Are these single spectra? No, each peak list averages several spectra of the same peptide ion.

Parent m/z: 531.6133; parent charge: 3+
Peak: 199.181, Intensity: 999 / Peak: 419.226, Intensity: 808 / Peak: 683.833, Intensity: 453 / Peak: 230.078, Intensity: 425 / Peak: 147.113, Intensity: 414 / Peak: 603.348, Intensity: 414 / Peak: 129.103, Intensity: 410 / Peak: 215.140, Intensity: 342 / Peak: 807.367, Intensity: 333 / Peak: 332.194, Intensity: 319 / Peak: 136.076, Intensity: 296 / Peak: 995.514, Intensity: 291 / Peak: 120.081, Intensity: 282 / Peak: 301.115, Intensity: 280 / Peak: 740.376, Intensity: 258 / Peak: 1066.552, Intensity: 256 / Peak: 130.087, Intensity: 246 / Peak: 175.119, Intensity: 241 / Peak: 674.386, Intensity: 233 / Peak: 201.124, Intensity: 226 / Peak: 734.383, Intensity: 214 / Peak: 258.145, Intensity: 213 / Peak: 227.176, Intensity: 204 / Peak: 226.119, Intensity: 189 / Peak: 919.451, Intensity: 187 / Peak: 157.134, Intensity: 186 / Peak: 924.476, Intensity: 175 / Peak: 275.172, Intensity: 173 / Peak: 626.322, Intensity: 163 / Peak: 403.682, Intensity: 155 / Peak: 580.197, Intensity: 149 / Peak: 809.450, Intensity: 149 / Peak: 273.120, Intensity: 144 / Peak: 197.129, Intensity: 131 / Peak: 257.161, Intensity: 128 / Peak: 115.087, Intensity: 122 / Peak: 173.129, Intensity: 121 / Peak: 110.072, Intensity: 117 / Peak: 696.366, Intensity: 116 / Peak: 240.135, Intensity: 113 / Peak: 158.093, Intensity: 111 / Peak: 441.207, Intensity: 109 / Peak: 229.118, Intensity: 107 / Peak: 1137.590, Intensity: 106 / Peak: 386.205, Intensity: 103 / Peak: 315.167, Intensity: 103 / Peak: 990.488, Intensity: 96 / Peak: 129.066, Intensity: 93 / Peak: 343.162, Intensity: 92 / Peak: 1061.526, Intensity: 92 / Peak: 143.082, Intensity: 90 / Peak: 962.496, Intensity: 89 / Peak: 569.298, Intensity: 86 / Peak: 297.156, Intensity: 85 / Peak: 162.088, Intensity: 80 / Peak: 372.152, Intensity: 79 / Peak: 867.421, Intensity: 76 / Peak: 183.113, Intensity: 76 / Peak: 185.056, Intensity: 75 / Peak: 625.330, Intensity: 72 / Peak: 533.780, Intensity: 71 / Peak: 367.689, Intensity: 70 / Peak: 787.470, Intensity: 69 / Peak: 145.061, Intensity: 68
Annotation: {"199.181": "a2+", "419.226": "y4+", "683.833": "y14++", "230.078": "int(DN)", "147.113": "y1+", "603.348": "y6+", "129.103": "y1-H2O+", "332.194": "y3+", "995.514": "y10+", "301.115": "int(DNA)", "740.376": "y15++", "1066.552": "y11+", "130.087": "y1-NH3+", "674.386": "y7+", "201.124": "int(IS)", "258.145": "y2-NH3+", "227.176": "b2+", "919.451": "b9+", "924.476": "y9+", "275.172": "y2+", "626.322": "y13++", "273.120": "int(SGQ)", "257.161": "y2-H2O+", "115.087": "int(AA-CO)", "173.129": "int(IS-CO)", "229.118": "int(LD)", "1137.590": "y12+", "386.205": "int(ISGQ)", "315.167": "y3-NH3+", "990.488": "b10+", "343.162": "int(LDN)", "1061.526": "b11+", "143.082": "int(AA)", "962.496": "a10+", "569.298": "y12++", "372.152": "int(DNAA)", "183.113": "int(IS-H2O)", "533.780": "y11++", "787.470": "y8+", "145.061": "int(SG)"}
Likeliest peptide: LLDNAAADLAAISGQK and a sodium ion in place of a proton (+21.982 Da), position not fixed by the fragments
Confidence: very high
Source protein: Large ribosomal subunit protein uL5 (rplE, P62399) | Protein's organism: Escherichia coli

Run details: Sample source (organism): Escherichia coli. Fragmented by HCD.